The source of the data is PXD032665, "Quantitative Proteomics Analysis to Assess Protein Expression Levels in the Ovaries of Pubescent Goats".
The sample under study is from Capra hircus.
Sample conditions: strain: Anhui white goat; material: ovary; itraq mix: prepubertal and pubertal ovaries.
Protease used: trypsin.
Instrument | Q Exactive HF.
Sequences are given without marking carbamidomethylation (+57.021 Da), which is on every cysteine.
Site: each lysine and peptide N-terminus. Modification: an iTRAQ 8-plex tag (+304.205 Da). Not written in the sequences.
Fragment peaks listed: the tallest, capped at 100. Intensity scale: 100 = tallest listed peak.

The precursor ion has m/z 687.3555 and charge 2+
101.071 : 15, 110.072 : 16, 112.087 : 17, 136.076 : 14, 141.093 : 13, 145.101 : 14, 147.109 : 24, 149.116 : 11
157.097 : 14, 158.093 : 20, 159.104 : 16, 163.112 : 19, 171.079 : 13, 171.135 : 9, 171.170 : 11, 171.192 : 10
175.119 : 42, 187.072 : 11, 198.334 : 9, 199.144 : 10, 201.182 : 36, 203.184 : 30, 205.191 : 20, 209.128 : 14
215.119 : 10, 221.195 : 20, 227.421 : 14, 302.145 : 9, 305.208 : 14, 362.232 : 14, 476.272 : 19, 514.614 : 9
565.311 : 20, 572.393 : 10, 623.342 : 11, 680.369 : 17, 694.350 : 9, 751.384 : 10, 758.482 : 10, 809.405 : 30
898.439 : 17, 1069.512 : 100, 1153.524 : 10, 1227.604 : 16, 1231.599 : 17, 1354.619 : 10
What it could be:
1. GNFGEVFSGR, near certain
Formula: C54[13C]7H92N17[15N]O18
Monoisotopic mass: 1372.7042 Da
Error: -5.7 ppm
Share of listed intensity explained: 29%
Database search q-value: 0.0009
Stretches of unproven order: V6-G9
Fragment ions: 175.12 (y(1)), 565.31 (y(5)), 694.35 (y(6)), 751.38 (y(7)), 898.44 (y(8)), 362.23 (b(1)), 476.27 (b(2)), 623.34 (b(3)), 680.37 (b(4)), 809.41 (b(5)), 158.09 (y(1)-NH3), 302.15 (y(3)-NH3), 112.09 (Imm-R-NH3)